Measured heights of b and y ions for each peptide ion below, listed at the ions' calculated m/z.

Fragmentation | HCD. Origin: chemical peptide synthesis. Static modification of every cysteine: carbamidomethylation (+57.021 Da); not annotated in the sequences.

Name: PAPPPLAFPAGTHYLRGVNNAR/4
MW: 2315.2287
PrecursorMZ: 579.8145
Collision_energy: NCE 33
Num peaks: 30
169.0972 9 b2
175.1190 3 y1
266.1499 1 b3
363.2027 6 b4
400.5513 2 y10+++
434.2338 2 y11+++
450.2621 1 y8++
453.2410 3 y12+++
460.2554 2 b5
476.9200 2 y13+++
509.2709 40 y14+++
531.7938 6 y9++
558.2938 4 y15+++
573.3395 9 b6
600.3232 8 y10++
630.3318 2 y6
644.3766 20 b7
650.8471 3 y11++
652.0184 7 y18+++
679.3578 25 y12++
684.3693 24 y19+++
714.8763 27 y13++
716.7202 3 y20+++
763.4028 100 y14++
791.4450 6 b8
836.9370 10 y15++
872.4701 15 b17++
928.9976 4 y17++
977.5239 6 y18++
1026.0503 2 y19++

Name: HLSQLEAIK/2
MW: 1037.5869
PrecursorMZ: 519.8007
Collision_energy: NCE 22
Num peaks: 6
147.1128 29 y1
251.1503 100 b2
779.4046 14 b7
788.4512 100 y7
892.4887 14 b8
901.5353 29 y8

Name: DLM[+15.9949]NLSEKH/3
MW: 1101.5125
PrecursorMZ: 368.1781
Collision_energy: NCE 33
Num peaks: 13
156.0768 100 y1
207.1108 2 y3++
229.1183 5 b2
250.6268 4 y4++
284.1717 12 y2
307.1689 4 y5++
364.1903 6 y6++
376.1537 5 b3
413.2143 6 y3
437.7080 12 y7++
500.2463 23 y4
613.3304 7 y5
727.3734 4 y6